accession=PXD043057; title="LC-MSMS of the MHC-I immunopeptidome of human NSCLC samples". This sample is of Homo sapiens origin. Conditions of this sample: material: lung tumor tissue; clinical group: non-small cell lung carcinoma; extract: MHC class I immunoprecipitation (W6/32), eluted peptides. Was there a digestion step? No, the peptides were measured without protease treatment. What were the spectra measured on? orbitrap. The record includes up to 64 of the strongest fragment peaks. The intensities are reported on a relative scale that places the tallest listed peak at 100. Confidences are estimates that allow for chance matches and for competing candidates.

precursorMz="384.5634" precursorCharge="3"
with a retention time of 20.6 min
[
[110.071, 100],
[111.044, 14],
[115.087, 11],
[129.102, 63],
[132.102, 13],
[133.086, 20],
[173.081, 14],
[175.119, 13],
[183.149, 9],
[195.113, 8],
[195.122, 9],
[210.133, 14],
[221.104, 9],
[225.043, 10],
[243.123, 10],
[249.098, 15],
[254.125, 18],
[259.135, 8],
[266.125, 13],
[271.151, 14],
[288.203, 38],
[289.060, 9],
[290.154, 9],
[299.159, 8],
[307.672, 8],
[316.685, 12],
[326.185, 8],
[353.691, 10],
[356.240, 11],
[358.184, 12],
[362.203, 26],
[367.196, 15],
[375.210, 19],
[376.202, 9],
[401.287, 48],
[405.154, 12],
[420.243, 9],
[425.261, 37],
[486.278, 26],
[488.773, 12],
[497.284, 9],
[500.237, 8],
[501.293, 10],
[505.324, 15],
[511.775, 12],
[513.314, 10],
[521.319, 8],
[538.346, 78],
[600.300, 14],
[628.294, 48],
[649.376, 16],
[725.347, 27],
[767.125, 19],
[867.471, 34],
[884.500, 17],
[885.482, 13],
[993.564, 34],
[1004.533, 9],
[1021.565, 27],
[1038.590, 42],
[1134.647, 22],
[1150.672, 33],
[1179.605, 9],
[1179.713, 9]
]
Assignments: y1 132.102, y2 288.203, y3 401.287, y4 538.346, b2 271.151, b3 358.184, b4 486.278, b5^2+ 307.672, b6^2+ 376.202, y4-NH3 521.319, y5-NH3 649.376, b2-NH3 254.125, b5-NH3^2+ 299.159, b6-H2O^2+ 367.196, imm(H) 110.071
Ranked matches: {"NRSKQHLRL": 0.99}
Mods: none
Calculated mass: 1150.6683 Da
Matched intensity: 33%
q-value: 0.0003
Species: Homo sapiens
Residues the ladder does not order: N1-R2